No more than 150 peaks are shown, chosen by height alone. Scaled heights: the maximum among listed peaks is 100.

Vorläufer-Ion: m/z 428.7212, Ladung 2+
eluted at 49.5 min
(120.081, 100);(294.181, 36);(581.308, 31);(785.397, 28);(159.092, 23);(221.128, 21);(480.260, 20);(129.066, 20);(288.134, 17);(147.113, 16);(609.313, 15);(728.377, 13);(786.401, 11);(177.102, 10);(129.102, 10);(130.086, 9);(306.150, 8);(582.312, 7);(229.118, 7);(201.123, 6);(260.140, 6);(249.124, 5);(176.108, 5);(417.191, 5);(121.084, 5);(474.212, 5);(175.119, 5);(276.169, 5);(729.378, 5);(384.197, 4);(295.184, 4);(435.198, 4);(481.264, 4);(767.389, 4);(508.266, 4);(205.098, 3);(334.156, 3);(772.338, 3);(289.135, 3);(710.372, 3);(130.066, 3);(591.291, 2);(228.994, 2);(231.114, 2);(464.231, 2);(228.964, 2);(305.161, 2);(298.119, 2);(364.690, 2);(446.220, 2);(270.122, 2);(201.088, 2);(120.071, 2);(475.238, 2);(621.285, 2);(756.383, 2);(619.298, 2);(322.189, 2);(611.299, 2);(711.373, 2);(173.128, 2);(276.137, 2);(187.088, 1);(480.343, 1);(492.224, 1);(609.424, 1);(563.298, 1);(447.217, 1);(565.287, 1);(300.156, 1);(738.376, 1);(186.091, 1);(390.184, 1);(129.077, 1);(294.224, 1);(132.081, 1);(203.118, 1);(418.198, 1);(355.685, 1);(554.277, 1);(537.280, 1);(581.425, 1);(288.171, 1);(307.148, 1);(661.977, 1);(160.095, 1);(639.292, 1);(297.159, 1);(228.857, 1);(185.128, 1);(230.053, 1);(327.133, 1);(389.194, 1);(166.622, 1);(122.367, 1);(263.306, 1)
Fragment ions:
- immonium F, 120.08
- y2, 294.18
- y4, 581.31
- y6, 785.40
- immonium W, 159.09
- int(FT-CO), 221.13
- y3, 480.26
- b2, 129.07
- int(TW), 288.13
- y1, 147.11
- y5, 728.38
- y6 M+1, 786.40
- int(GF-CO), 177.10
- y1-H2O, 129.10
- y1-NH3, 130.09
- y4 M+1, 582.31
- int(TW-CO), 260.14
- int(FT), 249.12
- immonium F M+1, 121.08
- y2-H2O, 276.17
- y5 M+1, 729.38
- y6-H2O++, 384.20
- y2 M+1, 295.18
- y3 M+1, 481.26
- y6-H2O, 767.39
- int(GF), 205.10
- int(WF), 334.16
- int(TW) M+1, 289.14
- y5-H2O, 710.37
- int(FT-H2O), 231.11
- y5++, 364.69
- int(TW-H2O), 270.12
- y5-H2O M+1, 711.37
- b3, 276.14
- int(GFTW), 492.22
- y4-H2O, 563.30
- y5-H2O++, 355.69
- immonium W M+1, 160.10
Proposed peptide: AGFTWFK
ID confidence: firm, 99%
Not ruled out: -
PTMs: none; Chemical formula: C44H57N9O9; Error: -0.1 ppm; Matched intensity: 77%; Backbone bonds with an ion: 6 of 6; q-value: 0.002; Termini: one end was not made by the enzyme; Stretches of unproven order: none

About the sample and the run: Experimental condition: organism: Metallosphaera javensis; material: whole cells; treatment: none (host monoculture). Peptides were produced with trypsin as the protease. Which instrument and fragmentation? Orbitrap Exploris 480 and HCD.